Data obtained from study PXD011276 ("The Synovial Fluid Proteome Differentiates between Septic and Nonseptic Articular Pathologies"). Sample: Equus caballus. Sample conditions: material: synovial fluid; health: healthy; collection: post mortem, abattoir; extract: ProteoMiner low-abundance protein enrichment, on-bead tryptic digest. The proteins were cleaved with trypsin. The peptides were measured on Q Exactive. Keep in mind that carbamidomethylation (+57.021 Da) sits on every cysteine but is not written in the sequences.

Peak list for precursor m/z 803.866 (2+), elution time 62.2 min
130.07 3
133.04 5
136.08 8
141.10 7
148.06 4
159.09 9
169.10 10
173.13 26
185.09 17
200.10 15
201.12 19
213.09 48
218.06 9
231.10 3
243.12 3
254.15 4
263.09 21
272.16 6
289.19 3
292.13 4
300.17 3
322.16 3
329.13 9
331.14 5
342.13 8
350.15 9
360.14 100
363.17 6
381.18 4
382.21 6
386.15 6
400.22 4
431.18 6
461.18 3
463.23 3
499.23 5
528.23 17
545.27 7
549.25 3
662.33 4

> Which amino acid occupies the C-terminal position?
E (glutamate).

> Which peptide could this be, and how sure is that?
SIAQYWLGCPAPDE (confidence 0.99)

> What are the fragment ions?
{"y3": 360.14, "int(PD)": 213.09, "a2": 173.13, "y2": 263.09, "b2": 201.12, "int(PD-CO)": 185.09, "y5": 528.23, "int(AQ)": 200.10, "int(PA)": 169.10, "int(GC)": 218.06, "int(CPA)": 329.13, "int(YW)": 350.15, "imm W": 159.09, "y3-H2O": 342.13, "imm Y": 136.08, "int(PA-CO)": 141.10, "b5-H2O": 545.27, "b3": 272.16, "int(AQY)": 363.17, "b4-H2O": 382.21, "y4": 431.18, "int(GCPA)": 386.15, "int(LGC)": 331.14, "imm C(cam)": 133.04, "b3-H2O": 254.15, "y1": 148.06, "int(PAPD)": 381.18, "b4": 400.22, "int(QY)": 292.13, "int(YW-CO)": 322.16, "int(AQYW)": 549.25, "int(WL)": 300.17, "int(YWL)": 463.23}

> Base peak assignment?
The identity of the m/z 360.14 peak is y3: the last 3 residues (PDE), charge 1+.

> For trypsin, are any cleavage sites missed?
There are none.